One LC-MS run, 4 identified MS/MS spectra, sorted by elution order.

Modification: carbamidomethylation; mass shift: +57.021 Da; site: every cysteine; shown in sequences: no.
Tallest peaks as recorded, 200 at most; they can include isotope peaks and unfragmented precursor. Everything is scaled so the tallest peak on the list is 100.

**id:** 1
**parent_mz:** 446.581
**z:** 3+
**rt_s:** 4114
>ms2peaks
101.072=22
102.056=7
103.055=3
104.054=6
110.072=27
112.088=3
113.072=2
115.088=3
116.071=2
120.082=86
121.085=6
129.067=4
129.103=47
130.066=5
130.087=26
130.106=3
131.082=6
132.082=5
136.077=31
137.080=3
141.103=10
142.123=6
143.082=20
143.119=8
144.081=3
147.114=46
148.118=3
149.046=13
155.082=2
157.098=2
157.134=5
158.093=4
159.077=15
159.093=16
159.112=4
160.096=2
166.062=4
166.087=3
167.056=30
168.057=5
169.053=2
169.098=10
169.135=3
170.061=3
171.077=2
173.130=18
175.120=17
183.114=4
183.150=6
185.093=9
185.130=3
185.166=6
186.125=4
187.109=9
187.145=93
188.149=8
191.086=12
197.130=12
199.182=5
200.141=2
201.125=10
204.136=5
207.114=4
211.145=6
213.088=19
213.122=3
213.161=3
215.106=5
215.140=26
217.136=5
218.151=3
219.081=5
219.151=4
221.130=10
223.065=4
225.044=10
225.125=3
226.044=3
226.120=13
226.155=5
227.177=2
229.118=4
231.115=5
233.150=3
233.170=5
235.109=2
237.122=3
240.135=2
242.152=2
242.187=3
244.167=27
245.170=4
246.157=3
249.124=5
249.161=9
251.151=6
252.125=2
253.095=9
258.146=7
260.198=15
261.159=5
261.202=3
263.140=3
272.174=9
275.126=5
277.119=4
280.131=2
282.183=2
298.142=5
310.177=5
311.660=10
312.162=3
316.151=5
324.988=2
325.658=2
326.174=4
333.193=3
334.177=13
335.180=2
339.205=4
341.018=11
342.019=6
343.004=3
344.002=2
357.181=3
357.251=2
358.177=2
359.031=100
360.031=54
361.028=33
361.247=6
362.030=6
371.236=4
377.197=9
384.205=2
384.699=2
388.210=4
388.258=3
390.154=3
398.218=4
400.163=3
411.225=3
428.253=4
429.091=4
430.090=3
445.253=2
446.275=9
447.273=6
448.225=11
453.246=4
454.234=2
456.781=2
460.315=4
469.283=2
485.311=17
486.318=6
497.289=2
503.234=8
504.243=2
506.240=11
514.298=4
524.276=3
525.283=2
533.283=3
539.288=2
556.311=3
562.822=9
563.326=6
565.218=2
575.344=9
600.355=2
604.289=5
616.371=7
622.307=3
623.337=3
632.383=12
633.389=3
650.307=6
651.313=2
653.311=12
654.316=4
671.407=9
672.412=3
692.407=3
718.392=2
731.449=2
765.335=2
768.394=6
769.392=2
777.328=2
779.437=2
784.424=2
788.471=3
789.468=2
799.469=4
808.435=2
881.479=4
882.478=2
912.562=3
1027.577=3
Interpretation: IHHDFLDVTIK - 99%
Neutral mass: 1336.721 Da; Order not shown by the fragments: I1-H2
Interpreted peaks: immonium F at 120.082; y1-18 at 129.103; y1 at 147.114; immonium H at 110.072; y1-17 at 130.087; y2 at 260.198; y6-17 at 671.407; y5 at 575.344; b4 at 503.234; y3 at 361.247; b2 at 251.151; b5 at 650.307; immonium F iso1 at 121.085; y4 at 460.315; b3 at 388.210; y1 iso1 at 148.118; y6-17 iso1 at 672.412; y1-18 iso1 at 130.106; y2-18 at 242.187; y2 iso1 at 261.202; b4^2 at 252.125; b5 iso1 at 651.313; b5^2 at 325.658
Probable co-eluting peptide: TGVFPQLK, 2+, precursor 445.26. Ions: b2 at 159.077; b3 at 258.146; y3 at 388.258; y4 at 485.311; y5 at 632.383; y6 at 731.449; y7 at 788.471

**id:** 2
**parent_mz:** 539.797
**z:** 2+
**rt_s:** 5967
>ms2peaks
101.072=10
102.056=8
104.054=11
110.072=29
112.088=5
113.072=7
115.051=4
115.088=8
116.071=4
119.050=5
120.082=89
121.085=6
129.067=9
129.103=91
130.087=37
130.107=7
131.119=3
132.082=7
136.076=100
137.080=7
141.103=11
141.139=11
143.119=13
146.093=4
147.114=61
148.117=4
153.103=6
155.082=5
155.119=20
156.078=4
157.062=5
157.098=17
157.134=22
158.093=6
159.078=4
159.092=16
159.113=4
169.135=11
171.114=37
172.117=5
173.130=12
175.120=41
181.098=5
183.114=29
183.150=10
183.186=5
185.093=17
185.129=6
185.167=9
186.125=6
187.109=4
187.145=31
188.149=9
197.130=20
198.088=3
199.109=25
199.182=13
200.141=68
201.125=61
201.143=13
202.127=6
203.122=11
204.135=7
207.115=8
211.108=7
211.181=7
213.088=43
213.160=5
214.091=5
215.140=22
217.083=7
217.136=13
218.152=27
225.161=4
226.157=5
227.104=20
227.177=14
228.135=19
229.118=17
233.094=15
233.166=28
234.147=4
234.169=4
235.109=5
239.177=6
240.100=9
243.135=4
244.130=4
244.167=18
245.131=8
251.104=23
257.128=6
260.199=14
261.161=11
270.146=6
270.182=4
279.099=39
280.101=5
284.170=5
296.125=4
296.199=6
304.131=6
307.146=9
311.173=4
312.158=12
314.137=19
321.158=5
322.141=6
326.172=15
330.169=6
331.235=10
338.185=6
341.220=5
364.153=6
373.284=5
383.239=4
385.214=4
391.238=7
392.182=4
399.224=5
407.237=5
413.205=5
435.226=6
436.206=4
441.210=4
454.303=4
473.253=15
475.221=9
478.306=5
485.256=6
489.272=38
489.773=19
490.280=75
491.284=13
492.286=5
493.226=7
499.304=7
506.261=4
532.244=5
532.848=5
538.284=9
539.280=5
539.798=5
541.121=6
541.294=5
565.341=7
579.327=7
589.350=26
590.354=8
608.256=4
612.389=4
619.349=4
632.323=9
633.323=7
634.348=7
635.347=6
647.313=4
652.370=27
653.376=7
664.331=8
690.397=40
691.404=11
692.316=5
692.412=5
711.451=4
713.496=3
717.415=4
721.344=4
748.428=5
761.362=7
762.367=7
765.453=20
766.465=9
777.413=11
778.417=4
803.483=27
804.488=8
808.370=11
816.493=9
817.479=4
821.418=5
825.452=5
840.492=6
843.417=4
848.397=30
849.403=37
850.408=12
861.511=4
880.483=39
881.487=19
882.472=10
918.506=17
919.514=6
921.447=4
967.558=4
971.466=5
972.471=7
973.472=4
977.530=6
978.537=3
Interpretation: TPDLSSFLAK - 99%
Neutral mass: 1077.579 Da; Order not shown by the fragments: none
Interpreted peaks: y1-18 at 129.103; immonium F at 120.082; y2-18 at 200.141; y2-17 at 201.125; y1 at 147.114; y8 at 880.483; y9^2 at 489.272; a2 at 171.114; y1-17 at 130.087; y6 at 652.370; y2 at 218.152; b2 at 199.109; y7 at 765.453; y8 iso1 at 881.487; y9^2 iso1 at 489.773; b3 at 314.137; internal PDL at 326.172; y2-18 iso1 at 201.143; y3 at 331.235; y6 iso1 at 653.376; y5 at 565.341; y1-18 iso1 at 130.107; y9 at 977.530; y2-17 iso1 at 202.127; immonium F iso1 at 121.085; internal LSSF at 435.226; internal SSF at 322.141; internal SSF-18 at 304.131; b2-18 at 181.098; internal PDLS at 413.205; y4 at 478.306; parent^2 at 539.798; a2 iso1 at 172.117; y7-17 at 748.428; y1 iso1 at 148.117; b3-18 at 296.125; y9 iso1 at 978.537
Probable co-eluting peptide: NLSEFFYR, 2+, precursor 538.27. Ions: y1 at 175.120; b2 at 228.135; y2 at 338.185; y3 at 485.256; y4 at 632.323; y5 at 761.362; y6 at 848.397

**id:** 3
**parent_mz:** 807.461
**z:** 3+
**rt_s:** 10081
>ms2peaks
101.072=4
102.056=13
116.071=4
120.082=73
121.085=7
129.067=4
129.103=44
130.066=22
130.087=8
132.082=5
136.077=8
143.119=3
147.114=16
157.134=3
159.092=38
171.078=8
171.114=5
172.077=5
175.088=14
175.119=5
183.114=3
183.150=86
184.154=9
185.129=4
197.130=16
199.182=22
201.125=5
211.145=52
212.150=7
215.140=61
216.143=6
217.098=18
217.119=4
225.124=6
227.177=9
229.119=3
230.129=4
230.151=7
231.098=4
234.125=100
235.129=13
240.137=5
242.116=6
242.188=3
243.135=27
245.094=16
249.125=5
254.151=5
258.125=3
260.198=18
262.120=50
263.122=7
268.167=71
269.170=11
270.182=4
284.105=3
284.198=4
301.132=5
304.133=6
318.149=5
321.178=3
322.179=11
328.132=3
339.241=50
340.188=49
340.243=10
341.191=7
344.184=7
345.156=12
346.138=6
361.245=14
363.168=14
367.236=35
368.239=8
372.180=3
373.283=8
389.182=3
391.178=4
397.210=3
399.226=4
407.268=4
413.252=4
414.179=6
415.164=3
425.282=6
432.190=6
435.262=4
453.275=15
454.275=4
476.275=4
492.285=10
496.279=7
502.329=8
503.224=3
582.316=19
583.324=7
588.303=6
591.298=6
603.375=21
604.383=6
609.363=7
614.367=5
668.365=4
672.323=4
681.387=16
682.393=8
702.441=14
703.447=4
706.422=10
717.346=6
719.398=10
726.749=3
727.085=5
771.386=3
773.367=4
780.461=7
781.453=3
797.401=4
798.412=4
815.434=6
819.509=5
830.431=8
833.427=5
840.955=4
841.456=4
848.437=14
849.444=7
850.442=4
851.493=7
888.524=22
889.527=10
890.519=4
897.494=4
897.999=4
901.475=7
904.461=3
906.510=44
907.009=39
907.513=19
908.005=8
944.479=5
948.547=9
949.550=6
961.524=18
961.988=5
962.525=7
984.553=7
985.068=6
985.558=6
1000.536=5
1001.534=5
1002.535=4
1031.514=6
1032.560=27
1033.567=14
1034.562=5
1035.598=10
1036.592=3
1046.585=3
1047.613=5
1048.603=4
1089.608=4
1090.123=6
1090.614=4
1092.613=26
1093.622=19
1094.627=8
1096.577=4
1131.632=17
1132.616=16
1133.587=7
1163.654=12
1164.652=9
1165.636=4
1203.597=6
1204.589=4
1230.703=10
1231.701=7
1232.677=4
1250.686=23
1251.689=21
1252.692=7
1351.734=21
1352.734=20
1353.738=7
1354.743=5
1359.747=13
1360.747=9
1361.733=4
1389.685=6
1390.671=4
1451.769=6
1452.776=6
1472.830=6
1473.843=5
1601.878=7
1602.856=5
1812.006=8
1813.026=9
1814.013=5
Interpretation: ELPLGVPLEIEVVAIEKDDTKL - 99%
Neutral mass: 2419.361 Da; Order not shown by the fragments: E1-L2, G5-V6, K21-L22
Interpreted peaks: internal PLG at 268.167; a2 at 215.140; b3 at 340.188; y16^2 at 906.510; y16^2 iso1 at 907.009; internal PLGV at 367.236; y9 at 1032.560; b2 at 243.135; y16^2 iso2 at 907.513; internal PLEIE at 582.316; y2 at 260.198; y8 at 961.524; y10 at 1131.632; internal PLEIEV at 681.387; b4 at 453.275; y7 at 848.437; y3 at 361.245; y9 iso1 at 1033.567; a1 at 102.056; y12 at 1359.747; internal PLG iso1 at 269.170; b3-18 at 322.179; y11 at 1230.703; b7 at 706.422; b5-18 at 492.285; y6 at 719.398; y12 iso1 at 1360.747; b9 at 948.547; internal PLGV iso1 at 368.239; y7-18 at 830.431; y16 at 1812.006; internal PLEIEV iso1 at 682.393; internal PLEIE iso1 at 583.324; y11 iso1 at 1231.701; b6 at 609.363; y18^2 at 984.553; y7 iso1 at 849.444; b3 iso1 at 341.191; y14 at 1601.878; y8 iso1 at 962.525; b2-18 at 225.124; b9 iso1 at 949.550; y5 at 591.298; a2 iso1 at 216.143; a4 at 425.282; y13 at 1472.830; y13 iso1 at 1473.843; y9 iso2 at 1034.562; y20^3 iso1 at 727.085; b8 at 819.509; internal GVP at 254.151; b4-18 at 435.262; y16-18^2 at 897.494; y7 iso2 at 850.442; internal VAI at 284.198; internal LGV at 270.182; y16-18^2 iso1 at 897.999; internal EVVA at 399.226; y4 at 476.275; y4-17^2 at 230.129; b4 iso1 at 454.275; y20^3 at 726.749; internal EIE at 372.180; y2-18 at 242.188
Probable co-eluting peptide: NFTSAGFWVTELLK, 2+, precursor 806.93. Ions: y1 at 147.114; b2 at 262.120; b3 at 363.168; y3 at 373.283; y4 at 502.329; y5 at 603.375; y6 at 702.441; y7 at 888.524; y8 at 1035.598; y9 at 1092.613; y10 at 1163.654; y11 at 1250.686; y12 at 1351.734

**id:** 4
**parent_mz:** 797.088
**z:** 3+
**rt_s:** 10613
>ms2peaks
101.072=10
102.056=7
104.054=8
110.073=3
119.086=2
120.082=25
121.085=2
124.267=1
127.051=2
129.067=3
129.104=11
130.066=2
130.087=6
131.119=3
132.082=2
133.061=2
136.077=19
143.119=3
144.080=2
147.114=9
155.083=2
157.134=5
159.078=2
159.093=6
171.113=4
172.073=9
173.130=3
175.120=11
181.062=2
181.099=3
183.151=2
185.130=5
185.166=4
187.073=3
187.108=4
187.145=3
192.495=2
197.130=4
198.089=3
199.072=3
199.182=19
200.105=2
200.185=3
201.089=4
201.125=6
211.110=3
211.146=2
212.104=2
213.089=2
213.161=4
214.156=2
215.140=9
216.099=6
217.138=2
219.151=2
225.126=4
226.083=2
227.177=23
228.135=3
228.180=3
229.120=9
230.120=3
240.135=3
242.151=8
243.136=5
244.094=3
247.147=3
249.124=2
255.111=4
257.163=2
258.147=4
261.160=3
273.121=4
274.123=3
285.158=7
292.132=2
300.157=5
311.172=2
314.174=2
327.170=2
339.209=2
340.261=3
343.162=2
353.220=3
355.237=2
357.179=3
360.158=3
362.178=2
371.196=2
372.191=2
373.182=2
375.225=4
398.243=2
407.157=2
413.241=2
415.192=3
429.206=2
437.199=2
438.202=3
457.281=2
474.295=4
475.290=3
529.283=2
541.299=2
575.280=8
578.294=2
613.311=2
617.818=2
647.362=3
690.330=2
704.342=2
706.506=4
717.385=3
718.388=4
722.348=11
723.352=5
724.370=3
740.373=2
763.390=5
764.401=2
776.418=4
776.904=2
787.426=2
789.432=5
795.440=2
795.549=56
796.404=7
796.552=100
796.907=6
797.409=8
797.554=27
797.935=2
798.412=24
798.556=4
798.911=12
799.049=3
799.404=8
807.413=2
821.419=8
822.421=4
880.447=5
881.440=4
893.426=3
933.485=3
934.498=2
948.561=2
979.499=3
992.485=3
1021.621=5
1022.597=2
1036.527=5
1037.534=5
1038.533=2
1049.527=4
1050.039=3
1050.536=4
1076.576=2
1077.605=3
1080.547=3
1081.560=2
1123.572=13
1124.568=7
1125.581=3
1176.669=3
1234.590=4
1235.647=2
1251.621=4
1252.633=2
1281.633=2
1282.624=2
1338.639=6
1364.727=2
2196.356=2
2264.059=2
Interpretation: GNLLADAVAIIGTMDLVFGEVDR - 90%
Neutral mass: 2388.242 Da; Order not shown by the fragments: G1-N2, A5-I11, T13-M14, D15-L16, G19-D22
Interpreted peaks: immonium F at 120.082; y6 at 722.348; y1 at 175.120; b2 at 172.073; internal AVA at 242.151; immonium M at 104.054; y5 at 575.280; y7 at 821.419; b3 at 285.158; immonium E at 102.056; y12 at 1338.639; y6 iso1 at 723.352; internal LAD at 300.157; y9 at 1049.527; y9 iso1 at 1050.536; y7 iso1 at 822.421; y2-17 at 273.121; internal MDL at 360.158; internal ADAV at 357.179; y11 at 1281.633; a3 at 257.163; internal LLAD at 413.241; b4 at 398.243; internal AVAI at 355.237; internal LADA at 371.196; immonium F iso1 at 121.085; y6-18 at 704.342; a2 at 144.080; y3-17 at 372.191
Probable co-eluting peptide: LLIQSGVYDQVVEK, 2+, precursor 795.94. Ions: y1 at 147.114; b2 at 227.177; b3 at 340.261; y3 at 375.225; y4 at 474.295; y6 at 717.385; y7 at 880.447; y10 at 1123.572; y11 at 1251.621

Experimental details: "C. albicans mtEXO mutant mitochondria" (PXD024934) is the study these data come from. This sample is of Candida albicans origin. Conditions of this sample: material: isolated mitochondria; extract: FASP trypsin digest. Proteins were digested with trypsin. MS/MS on LTQ Orbitrap Elite, fragmentation by HCD.